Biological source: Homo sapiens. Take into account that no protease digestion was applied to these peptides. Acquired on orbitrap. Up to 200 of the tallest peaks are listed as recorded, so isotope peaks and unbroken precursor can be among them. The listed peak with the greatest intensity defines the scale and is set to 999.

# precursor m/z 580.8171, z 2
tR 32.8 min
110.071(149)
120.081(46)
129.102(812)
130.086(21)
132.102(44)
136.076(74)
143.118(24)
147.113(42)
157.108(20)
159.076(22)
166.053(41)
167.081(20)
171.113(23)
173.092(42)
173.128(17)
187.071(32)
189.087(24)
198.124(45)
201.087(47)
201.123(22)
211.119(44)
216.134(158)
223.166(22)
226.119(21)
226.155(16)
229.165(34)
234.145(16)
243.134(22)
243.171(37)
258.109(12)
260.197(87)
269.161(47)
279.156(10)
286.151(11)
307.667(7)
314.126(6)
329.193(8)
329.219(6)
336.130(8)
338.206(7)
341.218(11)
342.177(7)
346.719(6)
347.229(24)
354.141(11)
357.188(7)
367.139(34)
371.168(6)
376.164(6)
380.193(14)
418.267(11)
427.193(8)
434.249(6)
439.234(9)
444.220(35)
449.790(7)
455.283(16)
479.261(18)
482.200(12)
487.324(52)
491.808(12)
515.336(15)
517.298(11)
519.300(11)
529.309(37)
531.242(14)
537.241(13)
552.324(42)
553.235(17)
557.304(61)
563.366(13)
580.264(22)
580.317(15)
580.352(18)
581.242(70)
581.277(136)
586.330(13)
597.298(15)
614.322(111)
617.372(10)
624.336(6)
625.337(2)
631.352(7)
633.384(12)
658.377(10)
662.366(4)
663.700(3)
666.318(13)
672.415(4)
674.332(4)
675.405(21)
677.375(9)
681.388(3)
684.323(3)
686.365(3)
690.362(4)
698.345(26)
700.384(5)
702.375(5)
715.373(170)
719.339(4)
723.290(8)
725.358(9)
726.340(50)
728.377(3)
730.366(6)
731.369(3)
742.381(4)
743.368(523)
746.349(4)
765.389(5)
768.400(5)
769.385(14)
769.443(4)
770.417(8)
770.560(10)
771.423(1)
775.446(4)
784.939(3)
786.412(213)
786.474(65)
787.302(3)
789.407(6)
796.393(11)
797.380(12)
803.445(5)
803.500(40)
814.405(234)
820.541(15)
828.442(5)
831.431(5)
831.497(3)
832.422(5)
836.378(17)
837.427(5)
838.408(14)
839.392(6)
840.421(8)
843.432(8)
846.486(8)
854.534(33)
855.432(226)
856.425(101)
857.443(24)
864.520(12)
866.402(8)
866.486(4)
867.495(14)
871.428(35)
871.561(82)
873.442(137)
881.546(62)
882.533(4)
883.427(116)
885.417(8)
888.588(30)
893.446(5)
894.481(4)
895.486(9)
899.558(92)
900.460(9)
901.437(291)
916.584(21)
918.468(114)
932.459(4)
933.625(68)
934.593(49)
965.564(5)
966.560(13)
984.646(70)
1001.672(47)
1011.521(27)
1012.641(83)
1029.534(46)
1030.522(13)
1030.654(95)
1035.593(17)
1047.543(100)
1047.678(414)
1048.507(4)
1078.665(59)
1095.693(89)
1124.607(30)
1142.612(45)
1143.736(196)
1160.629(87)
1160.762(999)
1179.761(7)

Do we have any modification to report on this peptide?
No modifications to list.

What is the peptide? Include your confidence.
REASLGEASKL
Confidence: confident, 99%

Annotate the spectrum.
743.368: b(7)+ | 901.437: b(9)+ | 814.405: b(8)+ | 786.412: a(8)+ | 715.373: a(7)+ | 873.442: a(9)+ | 883.427: b(9)-H2O+ | 614.322: b(6)+ | 260.197: y(2)+ | 1160.629: p+ | 557.304: b(5)+ | 726.340: b(7)-NH3+ | 1029.534: b(10)+ | 132.102: y(1)+ | 243.171: y(2)-NH3+ | 529.309: a(5)+ | 444.220: b(4)+ | 1011.521: b(10)-H2O+ | 347.229: y(3)+ | 597.298: b(6)-NH3+ | 586.330: a(6)+ | 797.380: b(8)-NH3+ | 258.109: internal GEA | 286.151: b(2)+ | 796.393: b(8)-H2O+ | 418.267: y(4)+ | 279.156: b(5)++ | 725.358: b(7)-H2O+ | 427.193: b(4)-NH3+ | 329.193: a(3)+ | 307.667: b(6)++ | 357.188: b(3)+ | 329.219: y(3)-H2O+ | 700.384: y(7)-NH3+
Likely co-fragmented peptide: ARYKRKLLI (2+, m/z 580.88): 675.405: b(5)+ | 770.560: y(6)+ | 803.500: b(6)+ | 916.584: b(7)+ | 933.625: y(7)+